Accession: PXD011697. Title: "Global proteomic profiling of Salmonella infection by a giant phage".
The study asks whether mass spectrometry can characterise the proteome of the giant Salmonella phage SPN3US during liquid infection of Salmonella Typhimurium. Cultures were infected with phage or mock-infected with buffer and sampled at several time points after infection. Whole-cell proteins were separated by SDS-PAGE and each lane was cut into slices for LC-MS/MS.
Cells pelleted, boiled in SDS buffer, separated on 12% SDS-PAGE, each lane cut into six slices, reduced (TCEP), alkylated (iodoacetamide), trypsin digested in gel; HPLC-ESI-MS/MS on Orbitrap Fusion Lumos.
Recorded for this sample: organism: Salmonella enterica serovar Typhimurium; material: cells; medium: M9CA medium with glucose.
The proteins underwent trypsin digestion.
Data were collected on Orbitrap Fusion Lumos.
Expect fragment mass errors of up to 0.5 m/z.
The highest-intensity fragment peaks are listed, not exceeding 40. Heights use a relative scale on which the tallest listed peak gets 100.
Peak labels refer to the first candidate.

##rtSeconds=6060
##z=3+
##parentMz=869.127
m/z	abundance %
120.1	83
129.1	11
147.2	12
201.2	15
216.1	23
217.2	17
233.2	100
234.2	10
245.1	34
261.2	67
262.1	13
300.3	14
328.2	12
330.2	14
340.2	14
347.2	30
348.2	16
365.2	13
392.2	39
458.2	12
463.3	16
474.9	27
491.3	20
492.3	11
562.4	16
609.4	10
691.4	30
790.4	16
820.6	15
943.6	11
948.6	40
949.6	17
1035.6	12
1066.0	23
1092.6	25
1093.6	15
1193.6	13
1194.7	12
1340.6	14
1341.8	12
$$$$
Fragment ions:
233.2	a2
120.1	Imm-F
261.2	b2
948.6	y8
347.2	y3
1092.6	y10
1066.0	y19^2+
949.6	y8 isotope
1093.6	y10 isotope
820.6	y15^2+ or b15-H2O^2+
1340.6	y12
330.2	y3-NH3 or b3-H2O
1193.6	y11
1341.8	y12 isotope
458.2	b4-H2O
1194.7	y11 isotope
1035.6	y9
147.2	y1
129.1	y1-H2O
943.6	y17^2+
609.4	y5
Leading candidate: FLSQPFFVAEVFTGSPGK(cam)YVSLK (70%); else something unlisted (30%)
Neutral mass: 2604.359 Da